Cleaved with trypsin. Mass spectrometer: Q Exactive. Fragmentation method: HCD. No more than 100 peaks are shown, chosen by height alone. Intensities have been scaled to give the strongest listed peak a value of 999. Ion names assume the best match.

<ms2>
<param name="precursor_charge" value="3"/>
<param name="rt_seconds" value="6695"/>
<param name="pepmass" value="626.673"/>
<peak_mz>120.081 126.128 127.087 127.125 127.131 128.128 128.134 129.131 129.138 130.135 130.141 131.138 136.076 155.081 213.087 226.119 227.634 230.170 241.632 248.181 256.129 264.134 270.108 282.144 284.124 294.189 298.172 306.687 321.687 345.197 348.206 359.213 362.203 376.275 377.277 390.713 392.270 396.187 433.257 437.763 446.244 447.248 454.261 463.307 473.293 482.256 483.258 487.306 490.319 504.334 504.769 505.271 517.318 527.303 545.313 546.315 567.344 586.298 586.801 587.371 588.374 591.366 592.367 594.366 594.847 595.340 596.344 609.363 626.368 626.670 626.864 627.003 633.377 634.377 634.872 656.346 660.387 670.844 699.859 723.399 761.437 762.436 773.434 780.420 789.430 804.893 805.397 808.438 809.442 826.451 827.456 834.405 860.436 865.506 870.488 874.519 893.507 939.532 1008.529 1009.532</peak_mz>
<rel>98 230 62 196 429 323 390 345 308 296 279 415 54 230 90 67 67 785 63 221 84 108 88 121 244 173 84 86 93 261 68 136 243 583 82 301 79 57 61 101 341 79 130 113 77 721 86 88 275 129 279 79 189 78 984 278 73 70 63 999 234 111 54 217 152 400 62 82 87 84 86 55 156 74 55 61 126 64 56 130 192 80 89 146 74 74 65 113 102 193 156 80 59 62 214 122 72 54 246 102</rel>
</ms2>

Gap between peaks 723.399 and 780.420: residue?
The separation is 57.021, consistent with glycine (G) at residue mass 57.021.

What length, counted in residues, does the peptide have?
It contains 13 residues.

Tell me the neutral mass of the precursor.
Neutral mass = 3 × (m/z − 1.00728) = 1876.997 Da.

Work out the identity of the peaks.
mz,ion
126.128,tag reporter
127.087,PG-28 internal
127.125,tag reporter
127.131,tag reporter
128.128,tag reporter
128.134,tag reporter
129.131,tag reporter
129.138,tag reporter
130.135,tag reporter
130.141,tag reporter
131.138,tag reporter
155.081,PG internal
213.087,DP internal
230.170,tag ion
241.632,b2^2
270.108,DPG internal
284.124,PGE internal
294.189,y3^2
298.172,b3^2
345.197,b1
362.203,b4^2
376.275,y1
377.277,y1 M+1
390.713,b5^2
454.261,a2
473.293,y2-17
482.256,b2
483.258,b2 M+1
490.319,y2
504.769,b7^2
505.271,b7^2 M+1
567.344,a3
587.371,y3
588.374,y3 M+1
595.340,b3
596.344,b3 M+1
723.399,b4
773.434,y5
780.420,b5
865.506,a6
870.488,y6
893.507,b6
1008.529,b7
1009.532,b7 M+1

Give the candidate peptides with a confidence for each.
[TMT6plex]-DHLQGLDPGEPNK[TMT6plex]
Reliability: 99%
Next best: none in contention

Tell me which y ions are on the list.
y1, y2, y3, y5 and y6.